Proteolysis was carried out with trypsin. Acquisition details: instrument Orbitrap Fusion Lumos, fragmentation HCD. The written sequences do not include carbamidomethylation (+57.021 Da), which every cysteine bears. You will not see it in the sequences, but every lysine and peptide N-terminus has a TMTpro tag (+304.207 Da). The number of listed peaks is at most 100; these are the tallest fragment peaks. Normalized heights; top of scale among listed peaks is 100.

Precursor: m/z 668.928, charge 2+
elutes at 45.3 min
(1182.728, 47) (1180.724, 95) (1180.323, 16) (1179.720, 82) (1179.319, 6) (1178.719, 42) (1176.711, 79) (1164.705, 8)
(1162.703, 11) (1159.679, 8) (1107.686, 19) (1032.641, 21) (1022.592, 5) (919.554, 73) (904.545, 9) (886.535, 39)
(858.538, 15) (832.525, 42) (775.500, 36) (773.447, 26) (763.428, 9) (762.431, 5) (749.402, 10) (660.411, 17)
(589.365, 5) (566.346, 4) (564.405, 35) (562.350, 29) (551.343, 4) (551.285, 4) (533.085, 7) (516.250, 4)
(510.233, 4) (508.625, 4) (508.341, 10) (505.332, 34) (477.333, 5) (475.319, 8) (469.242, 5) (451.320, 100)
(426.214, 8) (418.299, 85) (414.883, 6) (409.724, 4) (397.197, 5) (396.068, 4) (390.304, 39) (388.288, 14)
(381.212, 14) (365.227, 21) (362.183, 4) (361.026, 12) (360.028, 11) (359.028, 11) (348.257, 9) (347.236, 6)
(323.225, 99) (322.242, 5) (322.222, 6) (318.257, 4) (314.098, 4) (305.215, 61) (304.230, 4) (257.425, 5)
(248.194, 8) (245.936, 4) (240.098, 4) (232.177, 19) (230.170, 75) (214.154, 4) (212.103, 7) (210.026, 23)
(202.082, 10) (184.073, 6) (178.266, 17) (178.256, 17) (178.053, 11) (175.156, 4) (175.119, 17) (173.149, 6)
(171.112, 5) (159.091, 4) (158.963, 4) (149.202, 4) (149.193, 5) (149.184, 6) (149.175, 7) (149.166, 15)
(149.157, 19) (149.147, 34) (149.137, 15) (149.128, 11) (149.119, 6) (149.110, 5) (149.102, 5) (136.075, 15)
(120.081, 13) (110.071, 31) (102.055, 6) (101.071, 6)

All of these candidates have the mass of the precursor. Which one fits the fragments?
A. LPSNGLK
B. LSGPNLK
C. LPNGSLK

B fits best. Matching b and y ions: 6 for A, 10 for B and 6 for C.

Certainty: high
Peak labels: 305.22 (intact tag) | 390.30 (a1) | 418.30 (b1) | 451.32 (y1) | 477.33 (a2) | 505.33 (b2) | 562.35 (b3) | 564.41 (y2) | 660.41 (precursor-NH3 2+) | 773.45 (b5) | 775.50 (y4) | 832.53 (y5) | 858.54 (a6) | 886.54 (b6) | 919.55 (y6)